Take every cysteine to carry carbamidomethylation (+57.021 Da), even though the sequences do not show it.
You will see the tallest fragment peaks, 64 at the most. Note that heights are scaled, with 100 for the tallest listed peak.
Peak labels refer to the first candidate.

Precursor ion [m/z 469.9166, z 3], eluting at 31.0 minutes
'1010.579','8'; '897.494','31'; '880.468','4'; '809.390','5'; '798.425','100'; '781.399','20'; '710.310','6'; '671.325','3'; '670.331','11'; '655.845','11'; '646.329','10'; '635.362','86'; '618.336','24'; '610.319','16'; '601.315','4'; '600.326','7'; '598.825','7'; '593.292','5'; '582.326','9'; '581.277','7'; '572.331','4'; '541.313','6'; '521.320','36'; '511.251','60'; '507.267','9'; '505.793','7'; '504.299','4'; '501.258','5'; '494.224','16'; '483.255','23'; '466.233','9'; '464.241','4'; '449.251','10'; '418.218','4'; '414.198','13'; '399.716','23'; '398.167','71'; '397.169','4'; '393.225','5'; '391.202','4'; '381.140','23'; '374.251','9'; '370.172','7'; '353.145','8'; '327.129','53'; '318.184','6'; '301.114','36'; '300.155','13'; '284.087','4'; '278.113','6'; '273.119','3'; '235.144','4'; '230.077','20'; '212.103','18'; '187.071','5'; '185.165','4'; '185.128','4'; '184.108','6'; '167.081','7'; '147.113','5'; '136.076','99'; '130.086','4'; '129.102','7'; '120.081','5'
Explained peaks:
* 147.113 = y1 +K
* 374.251 = y3 +RA
* 521.320 = y4 +F
* 635.362 = y5 +N
* 318.184 = y5++
* 798.425 = y6 +Y
* 399.716 = y6++
* 897.494 = y7 +V
* 449.251 = y7++
* 1010.579 = y8 +L
* 505.793 = y8++
* 541.313 = y9++ +A
* 598.825 = y10++ +D
* 655.845 = y11++ +N
* 212.103 = b2 +PN
* 327.129 = b3 +D
* 398.167 = b4 +A
* 511.251 = b5 +L
* 610.319 = b6 +V
* 129.102 = y1-H2O
* 130.086 = y1-NH3
* 618.336 = y5-NH3
* 781.399 = y6-NH3
* 391.202 = y6-NH3++
* 880.468 = y7-NH3
* 381.140 = b4-NH3
* 494.224 = b5-NH3
* 593.292 = b6-NH3
* 184.108 = a2
* 370.172 = a4
* 483.255 = a5
* 582.326 = a6
* 464.241 = precursor-NH3+++
* 185.128 = internal AL
* 187.071 = internal DA
* 230.077 = internal ND
* 278.113 = internal YN
* 300.155 = internal DAL
* 301.114 = internal NDA
* 414.198 = internal NDAL
* 418.218 = internal NFR
* 120.081 = Imm-F
* 136.076 = Imm-Y
Interpretation: PNDALVYNFRAK (99%)
Modified residues: none | Calculated mass: 1406.7306 Da | Bond coverage: 10 of 11 | Residues the ladder does not order: R10-A11

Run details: Sample details: run type: standard. The technique used to fragment the peptides was HCD. The peptides are synthetic standards.